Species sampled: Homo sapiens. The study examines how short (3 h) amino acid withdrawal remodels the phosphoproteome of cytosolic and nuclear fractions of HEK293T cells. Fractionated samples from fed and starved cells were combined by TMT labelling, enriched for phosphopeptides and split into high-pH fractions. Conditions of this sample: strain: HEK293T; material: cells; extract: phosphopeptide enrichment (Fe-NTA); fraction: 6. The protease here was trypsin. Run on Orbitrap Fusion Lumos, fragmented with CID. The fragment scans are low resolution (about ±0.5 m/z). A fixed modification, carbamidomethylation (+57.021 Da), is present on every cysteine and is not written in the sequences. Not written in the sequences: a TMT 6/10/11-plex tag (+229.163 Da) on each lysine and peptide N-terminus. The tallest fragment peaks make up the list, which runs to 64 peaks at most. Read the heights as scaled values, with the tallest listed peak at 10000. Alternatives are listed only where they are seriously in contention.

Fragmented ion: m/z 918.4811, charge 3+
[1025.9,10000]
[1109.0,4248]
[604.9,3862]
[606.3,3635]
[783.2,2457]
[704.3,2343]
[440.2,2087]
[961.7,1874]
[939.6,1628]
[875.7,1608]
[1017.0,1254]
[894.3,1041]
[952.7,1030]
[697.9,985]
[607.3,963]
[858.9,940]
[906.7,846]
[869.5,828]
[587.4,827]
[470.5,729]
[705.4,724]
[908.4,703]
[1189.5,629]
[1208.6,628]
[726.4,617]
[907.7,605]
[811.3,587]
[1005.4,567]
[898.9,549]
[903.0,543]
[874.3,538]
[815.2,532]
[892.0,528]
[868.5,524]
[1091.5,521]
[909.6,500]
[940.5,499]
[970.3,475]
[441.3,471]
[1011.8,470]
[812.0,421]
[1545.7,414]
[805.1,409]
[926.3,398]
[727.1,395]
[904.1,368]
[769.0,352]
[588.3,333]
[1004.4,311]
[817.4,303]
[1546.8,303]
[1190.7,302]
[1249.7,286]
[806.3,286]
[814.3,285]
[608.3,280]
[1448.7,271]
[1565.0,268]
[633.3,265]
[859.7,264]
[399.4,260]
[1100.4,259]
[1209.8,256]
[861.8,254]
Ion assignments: b3^2 = 399.4; y4 = 440.2; y4+i = 441.3; b1 = 587.4; b1+i = 588.3; b8^2 = 604.9; y6-H3PO4 = 606.3; y5 = 607.3; y5+i = 608.3; b9^2 = 633.3; b10^2 = 697.9; y6 = 704.3; y6+i = 705.4; b11^2 = 726.4; b12^2 = 783.2; y7-H2O = 814.3; y18-H3PO4^2 = 858.9; b4 = 868.5; b14^2 = 875.7; y19-H3PO4^2 = 894.3; b5 = 939.6; b5+i = 940.5; b16-H2O^2 = 952.7; b16^2 = 961.7; y9 = 1004.4; b17-H2O^2 or b17-NH3^2 = 1017.0; b17^2 = 1025.9; y11-H3PO4 = 1091.5; b19-H3PO4^2 = 1109.0; y11 = 1189.5; b8 = 1208.6; b8+i = 1209.8; y15 = 1545.7; y15+i = 1546.8; b12 = 1565.0
Peptide: KPLAAPGDGEGLGQTAQPS(ph)PPAR
How sure: secure, 99%
Chemical formula: C111[13C]8H196N31[15N]2O39P; Precursor error: -3.6 ppm; Cleavages seen: 14 of 22; Species: Homo sapiens; Residues the ladder does not order: P2-L3, P6-D8, G13-Q14, T15-A16, P20-R23